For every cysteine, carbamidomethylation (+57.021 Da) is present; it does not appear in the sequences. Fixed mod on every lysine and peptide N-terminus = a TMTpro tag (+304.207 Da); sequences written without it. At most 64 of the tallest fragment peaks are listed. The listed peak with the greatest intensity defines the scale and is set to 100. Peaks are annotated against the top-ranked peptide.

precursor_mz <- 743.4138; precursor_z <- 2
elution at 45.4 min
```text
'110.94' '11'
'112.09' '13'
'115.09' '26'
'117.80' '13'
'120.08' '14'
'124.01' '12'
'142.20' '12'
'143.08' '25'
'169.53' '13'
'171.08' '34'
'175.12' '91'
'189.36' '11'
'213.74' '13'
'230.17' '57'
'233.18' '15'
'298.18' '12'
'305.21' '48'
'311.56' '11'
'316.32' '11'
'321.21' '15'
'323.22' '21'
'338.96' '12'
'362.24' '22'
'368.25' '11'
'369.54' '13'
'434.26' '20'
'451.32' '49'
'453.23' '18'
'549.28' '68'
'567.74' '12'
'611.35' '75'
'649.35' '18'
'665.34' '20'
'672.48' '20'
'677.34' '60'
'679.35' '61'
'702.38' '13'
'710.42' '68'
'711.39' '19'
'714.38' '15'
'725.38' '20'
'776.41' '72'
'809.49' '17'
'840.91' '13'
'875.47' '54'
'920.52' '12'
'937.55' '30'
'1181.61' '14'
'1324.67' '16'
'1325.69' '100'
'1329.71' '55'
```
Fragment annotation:
y1: 451.32
y2: 611.35
y3: 710.42
y4: 809.49
y5: 937.55
b1: 434.26
b2: 549.28
b3: 677.34
b4: 776.41
b5: 875.47
y5-NH3: 920.52
a3: 649.35
cleaved tag: 305.21
Leading candidate: EDQVVCK
Confidence: confident, 99%
Lower-ranked matches: -
Modified residues: only the fixed ones | Elemental formula: C51[13C]14H110N12[15N]4O20S | Backbone bonds with an ion: 6 of 6 | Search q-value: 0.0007 | Measured neutral mass: 1484.813 Da | Stretches of unproven order: none

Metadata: The specimen is from Homo sapiens. Enzyme: trypsin. Tandem mass spectra were obtained on Orbitrap Exploris 480 by means of HCD fragmentation.